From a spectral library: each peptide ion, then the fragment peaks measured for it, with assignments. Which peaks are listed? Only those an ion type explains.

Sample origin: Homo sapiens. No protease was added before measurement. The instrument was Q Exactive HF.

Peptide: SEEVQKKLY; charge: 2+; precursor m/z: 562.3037
84.045	16	E-H2O immonium
84.081	27	K-NH3 immonium
86.097	38	L/I immonium
101.071	12	Q immonium
102.055	15	E immonium
136.076	21	Y immonium
182.081	32	y1
189.087	81	a2
199.073	4	b2-H2O
217.082	100	b2
228.134	6	internal VQ
242.186	4	internal KL
257.162	5	internal QK
257.197	17	internal KK
295.164	5	y2
328.113	5	b3-H2O
346.125	28	b3
445.193	5	b4
454.265	4	y7 2+
484.324	6	internal VQKK
551.355	11	y4
662.386	6	y5-NH3
679.416	7	y5
829.443	7	b7
1123.600	52	precursor
How sure: 99%

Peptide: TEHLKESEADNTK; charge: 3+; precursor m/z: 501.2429
110.071	93	H immonium
116.070	6	y2-NH3 2+
129.102	100	y1-H2O
130.086	31	y1-NH3
147.112	35	y1
187.071	6	internal AD
189.086	8	internal ES-CO
203.102	86	a2
217.081	8	internal ES
223.155	35	internal HL-CO
230.150	9	y2-H2O
231.097	24	b2
242.186	9	internal LK
248.160	26	y2
251.150	42	internal HL
345.177	7	y3-NH3
362.202	31	y3
368.156	47	b3
379.243	7	internal HLK
477.231	15	y4
511.243	10	y9 2+
548.267	85	y5
627.309	9	y11-H2O 2+
636.317	21	y11 2+
677.308	13	y6
764.340	54	y7
875.376	17	y8-H2O
893.380	20	y8
1021.471	43	y9
1134.557	13	y10
1271.617	71	y11
How sure: 99%

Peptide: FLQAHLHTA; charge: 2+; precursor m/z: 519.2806
74.061	13	T immonium
84.045	13	Q-NH3 immonium
86.097	59	L/I immonium
101.072	31	Q immonium
110.072	30	H immonium
120.081	100	F immonium
173.092	5	y2-H2O
191.103	13	y2
200.103	2	internal QA
209.104	2	internal AH
223.155	3	internal HL-CO
233.165	74	a2
239.114	5	internal HT
242.150	7	internal LQ
251.150	14	internal HL
261.160	13	b2
310.151	21	y3-H2O
322.188	4	internal AHL
328.162	22	y3
337.162	7	internal QAH
389.219	3	b3
423.232	6	y4-H2O
436.742	2	y8-H2O 2+
441.247	4	y4
445.749	2	y8 2+
450.246	9	internal LQAH
459.247	3	internal AHLH
560.297	8	y5-H2O
569.321	4	a5
578.305	9	y5
597.313	8	b5
631.331	10	y6-H2O
649.342	15	y6
710.402	3	b6
759.392	31	y7-H2O
760.379	17	y7-NH3
777.401	3	y7
How sure: 99%